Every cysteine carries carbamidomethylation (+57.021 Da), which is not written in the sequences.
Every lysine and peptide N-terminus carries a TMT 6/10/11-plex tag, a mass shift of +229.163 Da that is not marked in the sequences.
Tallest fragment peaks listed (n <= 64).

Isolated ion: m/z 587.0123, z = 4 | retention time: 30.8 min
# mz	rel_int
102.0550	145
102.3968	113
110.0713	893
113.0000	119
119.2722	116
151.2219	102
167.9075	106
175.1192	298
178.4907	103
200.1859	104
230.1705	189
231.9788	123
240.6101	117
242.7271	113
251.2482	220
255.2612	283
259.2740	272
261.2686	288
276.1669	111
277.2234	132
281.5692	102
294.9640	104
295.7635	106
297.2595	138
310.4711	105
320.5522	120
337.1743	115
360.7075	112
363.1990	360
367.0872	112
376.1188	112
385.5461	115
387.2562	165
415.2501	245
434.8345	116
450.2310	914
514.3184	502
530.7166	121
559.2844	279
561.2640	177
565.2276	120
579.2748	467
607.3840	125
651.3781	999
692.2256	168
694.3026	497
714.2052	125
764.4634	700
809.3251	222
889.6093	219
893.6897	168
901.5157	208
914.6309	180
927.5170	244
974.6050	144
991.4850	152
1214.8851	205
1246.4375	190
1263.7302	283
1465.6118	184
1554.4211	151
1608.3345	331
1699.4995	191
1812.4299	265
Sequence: NAVHIHM(ox)SDGNDDDESSTR
P(correct): 99%
PTMs: oxidation on M7
Intensity explained: 49%
Organism: Mytilus galloprovincialis
Stretches of unproven order: N1-A2, M7-D12
Peak assignments:
ion	m/z
imm E	102.0550
imm H	110.0713
y_1	175.1192
cleaved tag	230.1705
y_2	276.1669
y_3	363.1990
a_2	387.2562
b_2	415.2501
y_4	450.2310
b_3	514.3184
y_5-H2O	561.2640
y_5	579.2748
b_4	651.3781
y_6	694.3026
b_5	764.4634
y_7	809.3251
b_6	901.5157

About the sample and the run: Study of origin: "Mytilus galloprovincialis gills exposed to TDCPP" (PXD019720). Derived from Mytilus galloprovincialis. Experimental condition: run type: fraction series; material: gills; mixed conditions: control, solvent control (acetone) and TDCPP 10 µg/L at 7 and 28 days; extract: high pH reversed-phase peptide fraction; fraction: fraction 3. The digest was prepared with trypsin. Tandem mass spectra were obtained on LTQ Orbitrap Elite.